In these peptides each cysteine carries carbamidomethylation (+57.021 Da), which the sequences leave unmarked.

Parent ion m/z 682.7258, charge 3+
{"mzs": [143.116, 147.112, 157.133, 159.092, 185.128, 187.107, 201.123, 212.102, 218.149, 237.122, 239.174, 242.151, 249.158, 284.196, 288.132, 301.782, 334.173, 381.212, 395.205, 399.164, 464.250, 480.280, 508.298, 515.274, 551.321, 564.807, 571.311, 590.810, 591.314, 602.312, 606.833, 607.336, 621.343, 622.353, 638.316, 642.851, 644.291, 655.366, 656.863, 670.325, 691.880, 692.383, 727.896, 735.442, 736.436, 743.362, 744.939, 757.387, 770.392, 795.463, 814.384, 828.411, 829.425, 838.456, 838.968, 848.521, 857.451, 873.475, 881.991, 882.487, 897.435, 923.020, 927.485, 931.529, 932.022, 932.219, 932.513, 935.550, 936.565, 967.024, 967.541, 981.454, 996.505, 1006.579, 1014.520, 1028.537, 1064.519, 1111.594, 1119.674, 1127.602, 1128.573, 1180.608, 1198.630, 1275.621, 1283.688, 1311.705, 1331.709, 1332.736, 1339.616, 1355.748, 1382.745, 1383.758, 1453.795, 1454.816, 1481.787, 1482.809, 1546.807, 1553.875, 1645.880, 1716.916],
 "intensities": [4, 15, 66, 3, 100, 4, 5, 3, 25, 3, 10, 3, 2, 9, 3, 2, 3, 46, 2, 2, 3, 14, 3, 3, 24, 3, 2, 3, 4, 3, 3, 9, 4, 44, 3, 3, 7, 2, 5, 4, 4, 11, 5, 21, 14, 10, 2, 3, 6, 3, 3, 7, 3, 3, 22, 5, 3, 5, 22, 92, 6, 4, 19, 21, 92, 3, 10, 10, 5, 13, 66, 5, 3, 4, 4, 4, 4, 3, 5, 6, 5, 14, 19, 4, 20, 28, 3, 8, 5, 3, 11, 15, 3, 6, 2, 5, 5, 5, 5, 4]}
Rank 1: IAVSSTRPDIASLLAAVYAK (confidence 99%)
Modified residues: none
Monoisotopic mass: 2045.1521 Da
Mass error: +1.7 ppm
Bonds covered: 14 of 19
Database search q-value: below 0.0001
Protein match: Lon protease homolog 2, peroxisomal (SMACR_00912, A0A8S8ZUX3)
Taxon: Sordaria macrospora
Residues whose order the peaks leave open: S4-D9
Annotated peaks: 147.112 y1; 218.149 y2; 381.212 y3; 480.280 y4; 551.321 y5; 622.353 y6; 735.442 y7; 848.521 y8; 935.550 y9; 1006.579 y10; 1119.674 y11; 881.991 y17^2+; 931.529 y18^2+; 967.024 y19^2+; 185.128 b2; 284.196 b3; 927.485 b9; 464.250 b9^2+; 1111.594 b11; 1198.630 b12; 1311.705 b13; 201.123 y2-17; 873.475 y17-17^2+; 923.020 y18-17^2+; 590.810 b12-18^2+; 591.314 b12-17^2+; 157.133 a2; 187.107 int VS; 242.151 int AAV; 334.173 int AVY

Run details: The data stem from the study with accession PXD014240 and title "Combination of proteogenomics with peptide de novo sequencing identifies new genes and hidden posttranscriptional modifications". In terms of species, the sample is from Sordaria macrospora. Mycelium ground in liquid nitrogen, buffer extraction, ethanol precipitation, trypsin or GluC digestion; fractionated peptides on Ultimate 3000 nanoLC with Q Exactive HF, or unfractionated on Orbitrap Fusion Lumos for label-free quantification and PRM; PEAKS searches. The sample: strain: R19027 (wild type); genotype: wild type; genome: PRJNA391581; material: mycelium; time: 7 days; medium: BMM liquid medium; method: trypsin digestion, pH 8. The peptides come from proteins digested with trypsin.